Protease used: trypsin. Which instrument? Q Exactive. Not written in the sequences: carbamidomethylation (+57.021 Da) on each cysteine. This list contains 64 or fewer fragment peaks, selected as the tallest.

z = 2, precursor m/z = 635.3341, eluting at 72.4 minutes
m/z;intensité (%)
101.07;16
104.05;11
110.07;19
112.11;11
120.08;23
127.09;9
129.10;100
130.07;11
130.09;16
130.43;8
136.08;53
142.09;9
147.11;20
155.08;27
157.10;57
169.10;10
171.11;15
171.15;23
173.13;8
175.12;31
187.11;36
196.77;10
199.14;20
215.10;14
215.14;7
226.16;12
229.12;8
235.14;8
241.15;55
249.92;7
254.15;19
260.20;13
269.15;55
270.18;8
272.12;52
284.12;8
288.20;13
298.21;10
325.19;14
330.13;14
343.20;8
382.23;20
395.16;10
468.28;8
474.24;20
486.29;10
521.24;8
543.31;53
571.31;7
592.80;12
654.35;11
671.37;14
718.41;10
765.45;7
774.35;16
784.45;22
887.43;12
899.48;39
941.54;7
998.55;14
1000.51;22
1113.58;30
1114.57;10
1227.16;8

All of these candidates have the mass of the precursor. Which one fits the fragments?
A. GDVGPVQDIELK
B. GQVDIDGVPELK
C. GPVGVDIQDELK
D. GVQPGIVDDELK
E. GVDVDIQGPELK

Answer: E, GVDVDIQGPELK. Series b and y, matched ions: 5 for A, 3 for B, 4 for C, 4 for D and 11 for E.

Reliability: 0.90
Assigned peaks: y1 at 147.11 | y2 at 260.20 | y4 at 486.29 | y5 at 543.31 | y6 at 671.37 | y7 at 784.45 | y8 at 899.48 | y9 at 998.55 | y10 at 1113.58 | b2 at 157.10 | b3 at 272.12 | y1-NH3 at 130.09 | y4-H2O at 468.28 | y6-NH3 at 654.35 | a2 at 129.10 | GPE internal at 284.12 | DVD internal at 330.13 | Imm-Q at 101.07